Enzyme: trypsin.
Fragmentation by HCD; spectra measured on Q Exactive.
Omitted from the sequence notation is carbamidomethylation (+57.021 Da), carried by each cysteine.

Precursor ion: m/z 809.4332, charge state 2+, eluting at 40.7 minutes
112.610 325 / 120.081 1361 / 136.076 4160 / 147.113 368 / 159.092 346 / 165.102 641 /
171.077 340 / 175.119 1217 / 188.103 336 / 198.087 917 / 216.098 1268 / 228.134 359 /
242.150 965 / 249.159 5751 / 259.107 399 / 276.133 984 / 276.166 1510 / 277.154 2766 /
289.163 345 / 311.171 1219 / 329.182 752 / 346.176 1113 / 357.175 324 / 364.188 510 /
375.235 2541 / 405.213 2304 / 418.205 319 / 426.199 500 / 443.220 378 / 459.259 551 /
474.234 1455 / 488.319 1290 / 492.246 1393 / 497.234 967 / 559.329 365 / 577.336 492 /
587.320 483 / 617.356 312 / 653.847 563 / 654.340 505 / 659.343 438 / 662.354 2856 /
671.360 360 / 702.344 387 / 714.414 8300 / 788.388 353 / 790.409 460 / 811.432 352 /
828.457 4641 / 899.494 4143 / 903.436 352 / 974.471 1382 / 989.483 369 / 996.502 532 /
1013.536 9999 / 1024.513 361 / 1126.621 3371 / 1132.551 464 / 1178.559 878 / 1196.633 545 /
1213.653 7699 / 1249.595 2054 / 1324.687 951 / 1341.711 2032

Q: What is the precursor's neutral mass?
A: 1616.852 Da, obtained as 2 × (m/z − 1.00728).

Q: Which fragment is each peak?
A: 136.08 = imm Y, 175.12 = y1, 188.10 = QS-CO internal, 198.09 = QS-H2O internal, 216.10 = QS internal, 228.13 = LN internal, 242.15 = LQ internal, 249.16 = a2, 276.17 = y2, 277.15 = b2, 311.17 = LQS-H2O internal, 329.18 = LQS internal, 375.24 = y3, 405.21 = b3, 474.23 = b4-H2O, 488.32 = y4, 492.25 = b4, 587.32 = b5-H2O, 617.36 = y5, 662.35 = y12-H2O^2, 671.36 = y12^2, 702.34 = b6-NH3, 714.41 = y6, 790.41 = b7, 811.43 = y7-NH3, 828.46 = y7, 899.49 = y8, 996.50 = y9-NH3, 1013.54 = y9, 1126.62 = y10, 1196.63 = y11-NH3, 1213.65 = y11, 1324.69 = b12-H2O, 1341.71 = y12

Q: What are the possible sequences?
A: YLQSLNANPEIVTR, almost certain

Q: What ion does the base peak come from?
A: m/z: 1013.536 | Ion: y9 | Description: the last 9 residues (NANPEIVTR), charge 1+